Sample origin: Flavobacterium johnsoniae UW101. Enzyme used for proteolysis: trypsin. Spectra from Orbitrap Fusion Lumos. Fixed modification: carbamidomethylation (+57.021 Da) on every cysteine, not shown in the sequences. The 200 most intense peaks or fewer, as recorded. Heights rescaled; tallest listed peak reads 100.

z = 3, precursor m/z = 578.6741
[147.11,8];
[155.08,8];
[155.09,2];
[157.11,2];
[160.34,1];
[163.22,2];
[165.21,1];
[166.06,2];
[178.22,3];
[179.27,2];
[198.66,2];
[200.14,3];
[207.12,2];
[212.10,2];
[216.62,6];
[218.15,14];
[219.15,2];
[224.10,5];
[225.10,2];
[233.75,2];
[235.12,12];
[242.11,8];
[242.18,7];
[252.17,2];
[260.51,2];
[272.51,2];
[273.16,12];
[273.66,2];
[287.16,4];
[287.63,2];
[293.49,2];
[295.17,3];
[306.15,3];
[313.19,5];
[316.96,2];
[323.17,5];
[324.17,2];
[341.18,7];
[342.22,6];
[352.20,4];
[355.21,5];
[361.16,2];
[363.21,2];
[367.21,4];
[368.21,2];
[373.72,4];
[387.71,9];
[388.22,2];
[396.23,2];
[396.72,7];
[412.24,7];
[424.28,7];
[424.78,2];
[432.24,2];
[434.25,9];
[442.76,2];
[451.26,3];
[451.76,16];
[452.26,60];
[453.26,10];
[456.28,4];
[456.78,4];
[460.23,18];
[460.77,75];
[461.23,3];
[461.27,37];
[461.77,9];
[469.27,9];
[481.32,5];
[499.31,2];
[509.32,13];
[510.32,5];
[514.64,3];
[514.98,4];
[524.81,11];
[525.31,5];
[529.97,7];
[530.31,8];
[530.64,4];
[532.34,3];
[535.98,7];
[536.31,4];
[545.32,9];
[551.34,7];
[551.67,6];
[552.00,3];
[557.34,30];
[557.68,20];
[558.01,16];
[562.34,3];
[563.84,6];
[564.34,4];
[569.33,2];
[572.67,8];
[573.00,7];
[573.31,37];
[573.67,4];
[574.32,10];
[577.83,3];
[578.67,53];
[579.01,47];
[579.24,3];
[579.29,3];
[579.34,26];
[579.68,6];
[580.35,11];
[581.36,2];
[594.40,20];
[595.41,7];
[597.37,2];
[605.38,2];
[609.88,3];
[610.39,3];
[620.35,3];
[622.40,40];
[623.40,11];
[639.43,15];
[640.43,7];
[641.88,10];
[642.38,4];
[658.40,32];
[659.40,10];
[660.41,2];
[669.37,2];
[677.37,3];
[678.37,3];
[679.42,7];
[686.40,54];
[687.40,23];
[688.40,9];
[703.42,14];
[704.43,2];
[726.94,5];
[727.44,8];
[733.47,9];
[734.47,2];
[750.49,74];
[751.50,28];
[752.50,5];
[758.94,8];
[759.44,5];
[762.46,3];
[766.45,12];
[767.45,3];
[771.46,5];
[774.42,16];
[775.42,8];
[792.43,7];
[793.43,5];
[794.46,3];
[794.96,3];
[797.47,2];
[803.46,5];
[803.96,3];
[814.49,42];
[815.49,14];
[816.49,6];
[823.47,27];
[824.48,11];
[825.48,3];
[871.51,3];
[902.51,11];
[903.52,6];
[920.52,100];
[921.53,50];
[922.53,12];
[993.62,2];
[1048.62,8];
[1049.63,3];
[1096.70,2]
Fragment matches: 147.11 [y1] | 155.08 [internal PG] | 200.14 [y2-H2O] | 207.12 [internal PH-CO] | 218.15 [y2] | 219.15 [y2 isotope] | 224.10 [internal PGS-H2O] | 235.12 [internal PH] | 242.11 [internal PGS] | 242.18 [internal IK] | 287.16 [b5++] | 306.15 [internal PHA] | 341.18 [internal PGSV] | 355.21 [y3] | 361.16 [b3] | 363.21 [internal KPH] | 396.23 [b4-CH4SO] | 412.24 [y8++] | 432.24 [a4] | 434.25 [y4-H2O] | 451.76 [y9-H2O++] | 452.26 [y4] | 453.26 [y4 isotope] | 456.28 [b8++] | 456.78 [b8++ isotope] | 460.23 [b4] | 460.77 [y9++] | 461.23 [b4 isotope] | 461.27 [y9++ isotope] | 461.77 [y9++ 2nd isotope] | 469.27 [internal PGSVK] | 509.32 [b5-CH4SO] | 510.32 [b5-CH4SO isotope] | 524.81 [y10++] | 525.31 [y10++ isotope] | 545.32 [a5] | 557.34 [parent-CH4SO+++] | 557.68 [parent-CH4SO+++ isotope] | 558.01 [parent-CH4SO+++ 2nd isotope] | 572.67 [parent-H2O+++] | 573.00 [parent-H2O+++ isotope] | 573.31 [b5] | 574.32 [b5 isotope] | 578.67 [parent+++] | 579.01 [parent+++ isotope] | 579.34 [parent+++ 2nd isotope] | 579.68 [parent+++ 3rd isotope] | 622.40 [b6-CH4SO] | 623.40 [b6-CH4SO isotope] | 641.88 [b12++] | 642.38 [b12++ isotope] | 658.40 [a6] | 659.40 [a6 isotope] | 660.41 [a6 2nd isotope] | 669.37 [b6-NH3] | 679.42 [y6] | 686.40 [b6] | 687.40 [b6 isotope] | 688.40 [b6 2nd isotope] | 750.49 [b7-CH4SO] | 751.50 [b7-CH4SO isotope] | 752.50 [b7-CH4SO 2nd isotope] | 758.94 [b14++] | 759.44 [b14++ isotope] | 766.45 [y7] | 767.45 [y7 isotope] | 794.46 [b15++] | 794.96 [b15++ isotope] | 797.47 [b7-NH3] | 814.49 [b7] | 815.49 [b7 isotope] | 816.49 [b7 2nd isotope] | 823.47 [y8] | 824.48 [y8 isotope] | 825.48 [y8 2nd isotope] | 902.51 [y9-H2O] | 903.52 [y9-H2O isotope] | 920.52 [y9] | 921.53 [y9 isotope] | 922.53 [y9 2nd isotope] | 1048.62 [y10] | 1049.63 [y10 isotope]
Likeliest peptide: RGM[+15.9949]VIIKPGSVKPHAK
Estimated probability: 0.99
Modified residues: oxidation on M3
Chemical formula: C77H136N24O19S
Bonds covered: 12 of 15
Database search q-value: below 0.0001
From protein: Elongation factor Tu (tuf, A5FIJ9)